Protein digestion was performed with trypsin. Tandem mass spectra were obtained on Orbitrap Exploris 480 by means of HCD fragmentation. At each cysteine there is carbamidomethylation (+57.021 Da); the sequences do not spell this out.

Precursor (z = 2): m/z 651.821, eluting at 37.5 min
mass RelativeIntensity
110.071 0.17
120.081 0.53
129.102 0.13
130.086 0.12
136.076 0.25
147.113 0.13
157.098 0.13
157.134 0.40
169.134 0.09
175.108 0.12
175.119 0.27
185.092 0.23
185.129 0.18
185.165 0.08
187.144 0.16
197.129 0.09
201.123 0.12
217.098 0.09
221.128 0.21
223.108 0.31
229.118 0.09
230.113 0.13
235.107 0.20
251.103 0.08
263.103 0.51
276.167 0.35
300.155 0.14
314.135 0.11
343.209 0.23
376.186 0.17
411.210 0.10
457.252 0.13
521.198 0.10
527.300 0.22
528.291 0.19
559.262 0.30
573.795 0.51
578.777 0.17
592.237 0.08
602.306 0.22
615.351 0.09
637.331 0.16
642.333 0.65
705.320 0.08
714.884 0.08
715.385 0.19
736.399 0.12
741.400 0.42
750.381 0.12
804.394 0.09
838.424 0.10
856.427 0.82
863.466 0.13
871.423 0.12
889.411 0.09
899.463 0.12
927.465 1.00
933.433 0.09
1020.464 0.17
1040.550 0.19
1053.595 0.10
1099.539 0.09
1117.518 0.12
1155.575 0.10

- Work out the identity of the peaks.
  175.119 y1 +R
343.209 y3 +PA
457.252 y4 +N
528.291 y5 +A
642.333 y6 +N
741.400 y7 +V
856.427 y8 +D
927.465 y9 +A
1040.550 y10 +I
1155.575 y11 +D
263.103 b2 +FD
376.186 b3 +I
838.424 y8-H2O
235.107 a2
157.134 internal-IA-CO
185.129 internal-IA
201.123 internal-DI-CO
229.118 internal-DI
300.155 internal-DIA
120.081 imm(F)

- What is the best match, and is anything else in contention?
  FDIADVNANPAR, probability 90%
Probably co-isolated: TTEAYVYDAIR, 2+, precursor 651.32. Ions: y5 637.331, y6 736.399, y7 899.463, y9 1099.539